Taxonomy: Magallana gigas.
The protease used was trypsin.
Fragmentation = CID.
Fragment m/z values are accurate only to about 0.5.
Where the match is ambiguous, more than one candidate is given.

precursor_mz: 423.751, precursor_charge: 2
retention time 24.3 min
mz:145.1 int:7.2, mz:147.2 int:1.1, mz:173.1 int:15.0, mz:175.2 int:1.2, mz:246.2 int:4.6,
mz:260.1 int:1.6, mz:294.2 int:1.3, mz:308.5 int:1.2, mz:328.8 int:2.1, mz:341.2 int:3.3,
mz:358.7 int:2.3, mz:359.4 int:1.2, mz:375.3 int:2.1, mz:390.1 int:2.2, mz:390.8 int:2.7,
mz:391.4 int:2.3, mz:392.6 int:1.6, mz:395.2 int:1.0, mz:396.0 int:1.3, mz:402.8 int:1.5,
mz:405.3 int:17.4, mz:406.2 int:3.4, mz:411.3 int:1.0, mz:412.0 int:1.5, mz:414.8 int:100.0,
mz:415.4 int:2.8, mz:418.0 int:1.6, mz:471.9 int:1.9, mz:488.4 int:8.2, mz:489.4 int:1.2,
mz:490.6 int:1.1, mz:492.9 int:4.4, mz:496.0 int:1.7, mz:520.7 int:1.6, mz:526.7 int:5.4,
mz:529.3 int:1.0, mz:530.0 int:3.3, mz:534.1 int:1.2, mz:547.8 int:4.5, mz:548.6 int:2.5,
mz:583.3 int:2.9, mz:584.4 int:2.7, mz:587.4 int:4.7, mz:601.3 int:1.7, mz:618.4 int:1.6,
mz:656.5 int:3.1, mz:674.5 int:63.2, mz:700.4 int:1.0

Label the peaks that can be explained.
246.2 y2 +VK, 375.3 y3 +E, 488.4 y4 +I, 587.4 y5 +V, 674.5 y6 +S, 173.1 b2 +TA, 656.5 y6-18, 341.2 b4-18, 583.3 b6-18, 145.1 a2, 414.8 parent-18^2+, 489.4 y4 isotope

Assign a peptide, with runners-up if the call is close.
  TASVIEVK: 0.99

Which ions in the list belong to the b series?
b2.

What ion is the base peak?
Ion parent-18^2+ is the peak at m/z 414.8: the whole peptide after loss of water.